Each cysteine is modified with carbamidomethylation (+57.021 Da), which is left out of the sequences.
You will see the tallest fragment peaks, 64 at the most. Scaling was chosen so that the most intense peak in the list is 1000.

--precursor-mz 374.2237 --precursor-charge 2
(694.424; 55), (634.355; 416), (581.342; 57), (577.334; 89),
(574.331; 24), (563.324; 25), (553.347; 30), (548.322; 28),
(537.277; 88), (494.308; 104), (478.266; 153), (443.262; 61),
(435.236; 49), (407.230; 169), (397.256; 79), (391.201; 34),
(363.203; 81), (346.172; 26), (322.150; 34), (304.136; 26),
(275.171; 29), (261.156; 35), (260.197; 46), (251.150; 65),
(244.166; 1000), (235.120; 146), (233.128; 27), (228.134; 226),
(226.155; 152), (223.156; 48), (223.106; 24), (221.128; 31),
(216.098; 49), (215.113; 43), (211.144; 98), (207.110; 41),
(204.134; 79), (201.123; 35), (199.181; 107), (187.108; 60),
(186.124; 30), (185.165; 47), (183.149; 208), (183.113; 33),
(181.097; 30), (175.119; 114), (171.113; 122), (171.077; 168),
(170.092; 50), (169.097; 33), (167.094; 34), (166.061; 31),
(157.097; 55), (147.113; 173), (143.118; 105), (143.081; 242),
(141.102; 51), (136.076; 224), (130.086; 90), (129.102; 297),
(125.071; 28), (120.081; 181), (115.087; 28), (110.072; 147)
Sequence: LGVAYPK (prob. 99%)
Modified residues: none; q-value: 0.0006; Precursor neutral mass: 746.433 Da; Stretches of unproven order: none
Annotated peaks: 129.102: y1-H2O+ | 130.086: y1-NH3+ | 136.076: immonium Y | 143.118: a2+ | 147.113: y1+ | 171.113: b2+ | 226.155: y2-H2O+ | 228.134: int. GVA | 244.166: y2+ | 407.230: y3+ | 478.266: y4+ | 577.334: y5+ | 634.355: y6+

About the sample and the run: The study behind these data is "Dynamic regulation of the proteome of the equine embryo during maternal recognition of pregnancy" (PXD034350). Species: Equus caballus. Recorded for this sample: material: embryo (conceptus). Proteins were subjected to digestion with trypsin. MS/MS on Q Exactive HF, fragmentation by HCD.